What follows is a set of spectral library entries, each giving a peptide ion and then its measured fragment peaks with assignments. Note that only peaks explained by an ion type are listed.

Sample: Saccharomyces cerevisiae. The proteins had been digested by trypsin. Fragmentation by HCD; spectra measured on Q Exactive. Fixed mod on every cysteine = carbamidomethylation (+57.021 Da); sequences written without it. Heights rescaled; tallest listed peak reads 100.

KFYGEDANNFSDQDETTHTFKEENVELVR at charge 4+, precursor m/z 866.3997
(262.117,8)[int NF] (387.277,8)[y3] (439.232,9)[b3] (516.313,9)[y4] (520.227,24)[b9^2]
(625.302,16)[b5] (729.423,11)[y6] (740.328,12)[b6] (750.898,16)[y12^2] (851.938,14)[y14^2]
(862.145,29)[precursor-NH3^4] (862.392,55)[precursor-NH3^4 iso1] (862.643,47)[precursor-NH3^4 iso2] (916.461,25)[y15^2] (925.402,30)[b8]
(973.979,43)[y16^2] (987.508,13)[y8] (1029.495,33)[y17-NH3^2] (1038.005,23)[y17^2] (1039.445,62)[b9]
(1095.525,53)[y18^2] (1130.525,22)[y19-NH3^2] (1139.034,100)[y19^2] (1212.565,17)[y20^2] (1388.584,12)[b12]
ID confidence: near certain

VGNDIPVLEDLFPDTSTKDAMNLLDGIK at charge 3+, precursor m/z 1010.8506
(230.076,5)[int ND] (271.140,7)[b3] (287.099,15)[int GND] (310.211,6)[int IPV] (317.219,16)[y3]
(358.163,3)[int LED] (368.156,11)[b4-H2O] (369.143,4)[b4-NH3] (386.167,46)[b4] (400.182,13)[int GNDI]
(432.244,4)[y4] (439.255,7)[int PVLE] (471.256,38)[a5] (481.241,4)[b5-H2O] (482.225,10)[b5-NH3]
(499.251,20)[b5] (536.275,5)[y10-H2O^2] (545.327,3)[y5] (554.281,13)[int PVLED] (667.366,12)[int PVLEDL]
(859.937,15)[y16^2] (933.473,6)[y17^2] (974.539,7)[y9] (990.013,4)[y18^2] (1047.531,6)[y19^2]
(1089.561,4)[y10] (1112.042,8)[y20^2] (1168.586,11)[y21^2] (1169.084,17)[y21^2 iso1] (1217.671,5)[y11]
(1218.114,5)[y22^2] (1257.662,5)[y23-H2O^2] (1258.144,7)[y23-NH3^2] (1266.660,100)[y23^2] (1323.195,3)[y24^2]
(1405.734,4)[y13] (1506.781,4)[y14] (1718.865,40)[y16] (1865.933,8)[y17]
ID confidence: near certain

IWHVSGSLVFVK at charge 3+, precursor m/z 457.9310
(110.072,42)[imm(H)] (120.081,78)[imm(F)] (129.102,37)[y1-H2O] (130.087,45)[y1-NH3] (147.113,85)[y1]
(159.091,23)[imm(W)] (173.129,17)[int SL-CO] (185.165,12)[int LV-CO] (201.124,7)[int SL] (209.140,12)[int HV-CO]
(213.160,8)[int LV] (219.150,29)[int VF-CO] (228.171,9)[y2-H2O] (237.135,24)[int HV] (246.182,52)[y2]
(247.144,31)[int VF] (272.175,8)[a2] (296.151,10)[int WH-CO] (324.145,80)[int WH] (360.227,9)[int LVF]
(393.249,93)[y3] (423.214,33)[int WHV] (437.229,68)[b3] (447.261,8)[int SLVF] (492.318,100)[y4]
(510.244,10)[int WHVS] (527.808,8)[y10-H2O^2] (536.298,24)[b4] (536.811,53)[y10^2] (605.400,28)[y5]
(621.342,40)[y11-NH3^2] (623.324,7)[b5] (629.850,43)[y11^2] (692.434,10)[y6] (739.385,8)[a7]
(749.368,27)[b7-H2O] (767.384,50)[b7] (836.488,48)[y8] (862.464,18)[b8-H2O] (880.462,10)[b8]
(935.556,59)[y9]
ID confidence: near certain